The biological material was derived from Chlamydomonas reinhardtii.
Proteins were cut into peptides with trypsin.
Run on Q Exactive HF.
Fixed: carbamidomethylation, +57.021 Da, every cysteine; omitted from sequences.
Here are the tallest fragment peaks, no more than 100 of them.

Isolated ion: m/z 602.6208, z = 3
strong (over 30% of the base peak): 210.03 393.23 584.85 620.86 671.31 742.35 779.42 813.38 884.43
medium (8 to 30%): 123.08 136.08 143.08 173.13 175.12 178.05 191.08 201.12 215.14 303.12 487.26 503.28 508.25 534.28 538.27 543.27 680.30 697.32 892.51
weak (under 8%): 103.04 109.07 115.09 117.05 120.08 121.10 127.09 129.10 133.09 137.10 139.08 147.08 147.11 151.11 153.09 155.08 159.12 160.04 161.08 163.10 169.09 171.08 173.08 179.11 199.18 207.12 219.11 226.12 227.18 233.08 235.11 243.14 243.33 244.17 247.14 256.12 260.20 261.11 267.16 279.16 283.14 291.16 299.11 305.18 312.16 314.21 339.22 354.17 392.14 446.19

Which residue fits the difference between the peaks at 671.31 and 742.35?
A difference of 71.04 is observed; it matches alanine (A), residue mass 71.04.

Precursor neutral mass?
The calculation (m/z − 1.00728) × 3 returns 1804.841 Da.

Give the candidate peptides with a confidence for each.
LESFYGPQAAAYDAFR
Match confidence: 99%

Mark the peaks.
y1 +R 175.12, y3 +AF 393.23, y4 +D 508.25, y5 +Y 671.31, y6 +A 742.35, y7 +A 813.38, y8 +A 884.43, b2 +LE 243.14, b6 697.32, b3-H2O 312.16, a2 215.14, int AA-CO 115.09, int GP-CO 127.09, int AA 143.08, int GP 155.08, int AF 219.11, int PQ 226.12, int SF 235.11, int GPQ 283.14, immonium F 120.08, immonium Y 136.08

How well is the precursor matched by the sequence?
We calculate m/z 602.6213, so the error is -0.8 ppm.